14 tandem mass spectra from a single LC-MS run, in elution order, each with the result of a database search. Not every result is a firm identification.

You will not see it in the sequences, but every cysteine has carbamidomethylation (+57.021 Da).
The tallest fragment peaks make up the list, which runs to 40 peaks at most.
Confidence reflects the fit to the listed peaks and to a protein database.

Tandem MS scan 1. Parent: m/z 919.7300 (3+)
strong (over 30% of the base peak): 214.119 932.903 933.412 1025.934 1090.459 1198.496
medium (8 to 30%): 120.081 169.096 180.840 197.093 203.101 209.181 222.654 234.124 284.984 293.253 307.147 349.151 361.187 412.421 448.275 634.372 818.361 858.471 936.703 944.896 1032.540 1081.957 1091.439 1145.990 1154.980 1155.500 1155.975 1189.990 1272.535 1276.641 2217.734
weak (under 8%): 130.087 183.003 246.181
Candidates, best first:
1) VNFSEEGETEEDDQDSSHSSVTTVK picked at isotope +1 (prob. 0.90)
Identified fragments: 120.081 is imm(F); 130.087 is y_1-NH3; 197.093 is b_2-NH3; 203.101 is int. TT; 214.119 is b_2; 246.181 is y_2; 349.151 is int. NFS; 361.187 is b_3; 448.275 is y_4; 634.372 is y_6; 858.471 is y_8; 932.903 is y_17++; 933.412 is y_17++ M+1; 1025.934 is y_19++; 1032.540 is y_10; 1081.957 is y_20-NH3++; 1090.459 is y_20++; 1145.990 is y_21-H2O++; 1154.980 is y_21++; 1189.990 is y_22-NH3++; 1198.496 is y_22++

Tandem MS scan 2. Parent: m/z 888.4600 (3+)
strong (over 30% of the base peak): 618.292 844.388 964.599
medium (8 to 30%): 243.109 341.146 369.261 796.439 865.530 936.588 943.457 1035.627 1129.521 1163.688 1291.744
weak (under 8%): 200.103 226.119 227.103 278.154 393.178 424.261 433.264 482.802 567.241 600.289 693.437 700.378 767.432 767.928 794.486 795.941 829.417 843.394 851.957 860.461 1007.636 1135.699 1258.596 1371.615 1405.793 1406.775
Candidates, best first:
1) VLRPQVTAVAQQNQGEVPEPQDMK picked at isotope +1 (prob. 0.90)
Identified fragments: 200.103 is int. AQ; 226.119 is int. PQ; 227.103 is int. PE; 243.109 is int. QN; 278.154 is y_2; 341.146 is int. PQD; 369.261 is b_3; 393.178 is y_3; 424.261 is b_8-H2O++; 433.264 is b_8++; 482.802 is b_9++; 567.241 is int. PEPQD; 600.289 is y_5-H2O; 618.292 is y_5; 693.437 is b_6; 767.432 is b_14++; 767.928 is b_14++ M+1; 794.486 is b_7; 795.941 is b_15++; 796.439 is b_15++ M+1; 844.388 is y_7; 851.957 is b_16-NH3++; 860.461 is b_16++; 865.530 is b_8; 943.457 is y_8; 964.599 is b_9; 1007.636 is a_10; 1035.627 is b_10; 1129.521 is y_10; 1135.699 is a_11; 1163.688 is b_11; 1291.744 is b_12; 1371.615 is y_12; 1405.793 is b_13

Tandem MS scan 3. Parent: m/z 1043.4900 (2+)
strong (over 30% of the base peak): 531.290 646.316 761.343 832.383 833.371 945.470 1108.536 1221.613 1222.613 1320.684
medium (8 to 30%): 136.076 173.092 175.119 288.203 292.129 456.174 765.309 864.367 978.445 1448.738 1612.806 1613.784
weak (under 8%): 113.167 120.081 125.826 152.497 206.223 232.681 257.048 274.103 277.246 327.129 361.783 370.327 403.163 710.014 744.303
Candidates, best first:
1) AEGSEYQVLYIADDNEIR picked at isotope +1 (prob. 0.90)
Identified fragments: 136.076 is imm(Y); 173.092 is a_2; 175.119 is y_1; 274.103 is int. EGS; 288.203 is y_2; 292.129 is int. YQ; 327.129 is b_4-H2O; 456.174 is b_5-H2O; 531.290 is y_4; 646.316 is y_5; 761.343 is y_6; 765.309 is b_7; 832.383 is y_7; 864.367 is b_8; 945.470 is y_8; 1108.536 is y_9; 1221.613 is y_10; 1222.613 is y_10 M+1; 1320.684 is y_11; 1448.738 is y_12

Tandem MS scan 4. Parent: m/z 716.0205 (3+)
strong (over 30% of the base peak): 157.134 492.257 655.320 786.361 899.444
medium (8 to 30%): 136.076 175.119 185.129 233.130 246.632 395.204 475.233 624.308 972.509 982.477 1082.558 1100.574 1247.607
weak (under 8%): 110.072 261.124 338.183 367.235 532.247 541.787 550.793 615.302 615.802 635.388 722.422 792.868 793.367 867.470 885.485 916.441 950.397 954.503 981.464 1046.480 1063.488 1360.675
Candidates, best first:
1) ALISIHSYSQM(ox)LMYPYGR (prob. 0.99)
Identified fragments: 110.072 is imm(H); 136.076 is imm(Y); 157.134 is a_2; 175.119 is y_1; 185.129 is b_2; 233.130 is int. YP-CO; 246.632 is y_4++; 261.124 is int. YP; 338.183 is int. SIH; 367.235 is b_4-H2O; 395.204 is y_3; 475.233 is y_4-NH3; 492.257 is y_4; 541.787 is b_10-H2O++; 550.793 is b_10++; 615.302 is b_11-H2O++; 615.802 is b_11-H2O++ M+1; 624.308 is b_11++; 635.388 is b_6; 655.320 is y_5; 722.422 is b_7; 786.361 is y_6; 867.470 is b_8-H2O; 885.485 is b_8; 899.444 is y_7; 954.503 is b_9-H2O; 972.509 is b_9; 981.464 is y_16++; 982.477 is y_8-CH4SO; 1046.480 is y_8; 1082.558 is b_10-H2O; 1100.574 is b_10; 1247.607 is b_11

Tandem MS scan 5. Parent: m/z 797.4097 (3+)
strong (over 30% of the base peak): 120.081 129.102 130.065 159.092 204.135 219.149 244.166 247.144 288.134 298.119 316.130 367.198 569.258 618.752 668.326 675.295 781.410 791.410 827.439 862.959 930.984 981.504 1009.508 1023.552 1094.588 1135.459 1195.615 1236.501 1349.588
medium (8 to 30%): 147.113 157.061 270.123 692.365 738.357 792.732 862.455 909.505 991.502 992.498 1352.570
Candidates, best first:
1) EWITHATGIWTANKIVSDYGK (prob. 0.99)
Identified fragments: 129.102 is y_1-H2O; 147.113 is y_1; 159.092 is imm(W); 204.135 is y_2; 288.134 is a_2; 298.119 is b_2-H2O; 316.130 is b_2; 367.198 is y_3; 569.258 is y_5; 668.326 is y_6; 692.365 is y_19+++; 738.357 is b_6; 781.410 is y_7; 791.410 is precursor-H2O+++; 862.455 is y_16++; 862.959 is y_16++ M+1; 909.505 is y_8; 930.984 is y_17++; 981.504 is y_18++; 991.502 is b_9-H2O; 992.498 is b_9-H2O M+1; 1009.508 is b_9; 1023.552 is y_9; 1094.588 is y_10; 1195.615 is precursor++

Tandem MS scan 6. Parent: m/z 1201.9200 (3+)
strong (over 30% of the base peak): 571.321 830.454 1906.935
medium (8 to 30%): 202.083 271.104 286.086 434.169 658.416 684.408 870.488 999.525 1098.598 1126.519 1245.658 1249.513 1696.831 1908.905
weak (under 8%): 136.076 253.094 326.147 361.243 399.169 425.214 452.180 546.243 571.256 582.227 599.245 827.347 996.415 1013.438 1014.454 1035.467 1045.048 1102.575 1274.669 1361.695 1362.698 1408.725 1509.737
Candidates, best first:
1) (ac)-MSMKEVDEQM(ox)LAIQSKNSSYFVEWIPNNVK (prob. 0.40)
2) (ac)-M(ox)SMKEVDEQMLAIQSKNSSYFVEWIPNNVK (prob. 0.30)
3) (ac)-MSM(ox)KEVDEQMLAIQSKNSSYFVEWIPNNVK (prob. 0.20)
The site of the modification is ambiguous.
Identified fragments for the first candidate: 136.076 is imm(Y); 202.083 is int. NS; 326.147 is int. PNN; 425.214 is int. PNNV; 452.180 is int. NSSY; 571.321 is y_5; 684.408 is y_6; 870.488 is y_7; 999.525 is y_8; 1098.598 is y_9; 1245.658 is y_10; 1408.725 is y_11; 1696.831 is y_14

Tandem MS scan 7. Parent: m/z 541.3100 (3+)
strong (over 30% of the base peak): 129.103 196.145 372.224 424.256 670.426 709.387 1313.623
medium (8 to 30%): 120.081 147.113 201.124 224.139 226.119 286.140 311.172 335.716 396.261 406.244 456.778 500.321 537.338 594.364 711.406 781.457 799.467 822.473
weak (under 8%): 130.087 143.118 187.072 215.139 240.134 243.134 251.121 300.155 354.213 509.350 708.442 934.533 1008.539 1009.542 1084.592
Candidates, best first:
1) (pyro)-QLSLLGDLEGLKPQK (prob. 0.99)
Identified fragments: 129.103 is y_1-H2O; 130.087 is y_1-NH3; 147.113 is y_1; 286.140 is int. LGD; 300.155 is int. LEG; 335.716 is y_6++; 354.213 is y_3-H2O; 372.224 is y_3; 396.261 is int. GLKP; 456.778 is y_8++; 500.321 is y_4; 670.426 is y_6; 781.457 is y_7-H2O; 799.467 is y_7; 1084.592 is y_10

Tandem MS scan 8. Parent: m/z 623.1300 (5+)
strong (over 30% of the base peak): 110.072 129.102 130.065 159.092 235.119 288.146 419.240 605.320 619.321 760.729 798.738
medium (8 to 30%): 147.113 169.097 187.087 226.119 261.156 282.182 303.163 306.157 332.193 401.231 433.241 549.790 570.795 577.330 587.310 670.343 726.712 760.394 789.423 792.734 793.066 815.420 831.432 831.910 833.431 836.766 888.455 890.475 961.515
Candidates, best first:
1) HPAIWIDTGIHSREWITHATGIWTANK (prob. 0.90)
Identified fragments: 110.072 is imm(H); 129.102 is y_1-H2O; 147.113 is y_1; 159.092 is imm(W); 169.097 is int. PA; 235.119 is b_2; 261.156 is y_2; 282.182 is int. PAI; 288.146 is b_3-H2O; 303.163 is b_5++; 306.157 is b_3; 332.193 is y_3; 401.231 is b_4-H2O; 419.240 is b_4; 433.241 is y_4; 549.790 is y_10++; 587.310 is b_5-H2O; 605.320 is b_5; 619.321 is y_5; 726.712 is y_19+++; 760.394 is y_20+++; 760.729 is y_20+++ M+1; 789.423 is y_7; 798.738 is y_21+++; 815.420 is b_7-H2O; 833.431 is b_7; 890.475 is y_8; 961.515 is y_9

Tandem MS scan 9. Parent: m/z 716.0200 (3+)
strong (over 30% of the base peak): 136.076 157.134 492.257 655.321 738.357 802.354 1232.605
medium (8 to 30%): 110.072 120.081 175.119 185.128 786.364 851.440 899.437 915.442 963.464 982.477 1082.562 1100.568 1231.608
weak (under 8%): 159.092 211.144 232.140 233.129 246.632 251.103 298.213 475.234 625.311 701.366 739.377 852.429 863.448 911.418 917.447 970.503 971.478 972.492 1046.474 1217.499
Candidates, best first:
1) ALISIHSYSQMLM(ox)YPYGR (prob. 0.98)
Identified fragments: 110.072 is imm(H); 136.076 is imm(Y); 157.134 is a_2; 175.119 is y_1; 185.128 is b_2; 232.140 is y_2; 246.632 is y_4++; 251.103 is int. SY; 298.213 is b_3; 475.234 is y_4-NH3; 492.257 is y_4; 655.321 is y_5; 738.357 is y_6-CH4SO; 802.354 is y_6; 851.440 is y_7-CH4SO; 915.442 is y_7; 982.477 is y_8-CH4SO; 1046.474 is y_8; 1082.562 is b_10-H2O; 1100.568 is b_10; 1231.608 is b_11; 1232.605 is b_11 M+1

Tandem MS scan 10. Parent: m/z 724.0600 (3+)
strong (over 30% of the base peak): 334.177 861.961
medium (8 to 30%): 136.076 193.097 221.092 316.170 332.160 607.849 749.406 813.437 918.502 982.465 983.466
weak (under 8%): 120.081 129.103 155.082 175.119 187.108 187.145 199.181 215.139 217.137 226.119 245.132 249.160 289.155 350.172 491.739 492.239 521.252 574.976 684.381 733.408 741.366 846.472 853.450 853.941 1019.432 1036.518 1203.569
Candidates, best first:
1) GYLLPGAPADLREELGTQLR picked at isotope +1 (prob. 0.90)
Identified fragments: 136.076 is imm(Y); 155.082 is int. PG; 175.119 is y_1; 193.097 is a_2; 221.092 is b_2; 226.119 is int. PGA; 316.170 is b_3-H2O; 334.177 is b_3; 607.849 is y_10++; 749.406 is y_13++; 813.437 is y_15++; 853.450 is y_16-NH3++; 861.961 is y_16++; 918.502 is y_17++

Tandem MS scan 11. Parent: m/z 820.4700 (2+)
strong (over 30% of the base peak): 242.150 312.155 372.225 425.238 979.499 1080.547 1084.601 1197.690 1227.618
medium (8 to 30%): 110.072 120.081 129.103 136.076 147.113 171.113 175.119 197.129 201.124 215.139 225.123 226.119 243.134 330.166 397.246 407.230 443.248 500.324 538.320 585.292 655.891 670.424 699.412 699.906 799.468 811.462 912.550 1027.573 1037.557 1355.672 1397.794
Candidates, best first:
1) Q(deam)LSLLGDLEGLKPQK (prob. 0.99)
Identified fragments: 129.103 is y_1-H2O; 147.113 is y_1; 171.113 is int. LG; 201.124 is int. LS; 215.139 is a_2; 225.123 is b_2-H2O; 226.119 is int. PQ; 243.134 is b_2; 312.155 is b_3-H2O; 330.166 is b_3; 372.225 is y_3; 425.238 is b_4-H2O; 443.248 is b_4; 500.324 is y_4; 538.320 is b_5-H2O; 655.891 is y_12++; 670.424 is y_6; 699.412 is y_13++; 799.468 is y_7; 811.462 is precursor-H2O++; 912.550 is y_8; 1027.573 is y_9; 1084.601 is y_10; 1197.690 is y_11; 1397.794 is y_13

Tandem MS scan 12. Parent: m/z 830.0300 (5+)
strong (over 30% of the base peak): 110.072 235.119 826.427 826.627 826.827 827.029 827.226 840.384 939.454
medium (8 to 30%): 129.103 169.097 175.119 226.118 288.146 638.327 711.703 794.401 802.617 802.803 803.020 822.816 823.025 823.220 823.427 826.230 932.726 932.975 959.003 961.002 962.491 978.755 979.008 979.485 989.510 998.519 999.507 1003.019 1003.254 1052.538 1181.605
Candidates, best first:
1) HPAIWIDTGIHSREWITHATGIWTANKIVSDYGKDR picked at isotope +1 (prob. 0.55)
2) anything else (prob. 0.45)
Identified fragments: 110.072 is imm(H); 169.097 is int. PA; 175.119 is y_1; 235.119 is b_2; 288.146 is b_3-H2O; 638.327 is y_5; 826.230 is precursor-H2O^5; 826.427 is precursor-NH3^5; 826.627 is precursor-NH3^5 M+1; 826.827 is precursor-NH3^5 M+2; 827.029 is precursor-NH3^5 M+3; 840.384 is y_7; 939.454 is y_8; 989.510 is y_18-NH3++; 998.519 is b_17-H2O++; 1052.538 is y_9; 1181.605 is b_21-H2O++

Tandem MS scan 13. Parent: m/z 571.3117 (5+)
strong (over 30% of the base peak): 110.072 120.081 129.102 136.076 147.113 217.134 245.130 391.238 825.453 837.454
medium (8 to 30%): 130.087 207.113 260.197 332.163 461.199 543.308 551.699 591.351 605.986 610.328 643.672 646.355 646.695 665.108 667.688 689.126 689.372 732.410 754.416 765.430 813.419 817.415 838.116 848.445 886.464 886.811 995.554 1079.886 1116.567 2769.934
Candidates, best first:
1) VPFSELKDIKAYLESHGLAYSIMIK (prob. 0.90)
Identified fragments: 110.072 is imm(H); 120.081 is imm(F); 129.102 is y_1-H2O; 130.087 is y_1-NH3; 136.076 is imm(Y); 147.113 is y_1; 217.134 is int. PF-CO; 245.130 is int. PF; 260.197 is y_2; 332.163 is int. PFS; 391.238 is y_3; 461.199 is int. PFSE; 591.351 is y_5; 610.328 is y_11++; 646.355 is y_17+++; 646.695 is y_17+++ M+1; 754.416 is y_6; 825.453 is y_7; 848.445 is y_15++; 995.554 is y_9

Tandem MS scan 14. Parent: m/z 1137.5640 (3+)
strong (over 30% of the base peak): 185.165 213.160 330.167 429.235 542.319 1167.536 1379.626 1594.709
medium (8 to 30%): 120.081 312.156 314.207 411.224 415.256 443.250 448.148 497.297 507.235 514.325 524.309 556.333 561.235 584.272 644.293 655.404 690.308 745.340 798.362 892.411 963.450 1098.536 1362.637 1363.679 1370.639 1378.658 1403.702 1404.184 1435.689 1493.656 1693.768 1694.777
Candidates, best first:
1) VLTDILNAM(ox)DIFIELVTNPDGFAFTHSMNR (prob. 0.99)
Identified fragments: 120.081 is imm(F); 185.165 is a_2; 213.160 is b_2; 312.156 is int. LTD-H2O; 314.207 is b_3; 330.167 is int. LTD; 411.224 is b_4-H2O; 429.235 is b_4; 443.250 is int. LTDI; 448.148 is int. NAM(ox)D; 507.235 is y_4; 514.325 is a_5; 524.309 is b_5-H2O; 542.319 is b_5; 584.272 is y_10++; 644.293 is y_5; 655.404 is b_6; 690.308 is y_12++; 745.340 is y_6; 892.411 is y_7; 963.450 is y_8; 1098.536 is y_19++; 1167.536 is y_10; 1378.658 is y_24++; 1379.626 is y_12; 1493.656 is y_13; 1594.709 is y_14; 1693.768 is y_15; 1694.777 is y_15 M+1

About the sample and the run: The sample is from Homo sapiens. The digesting enzyme was trypsin. These are HCD spectra.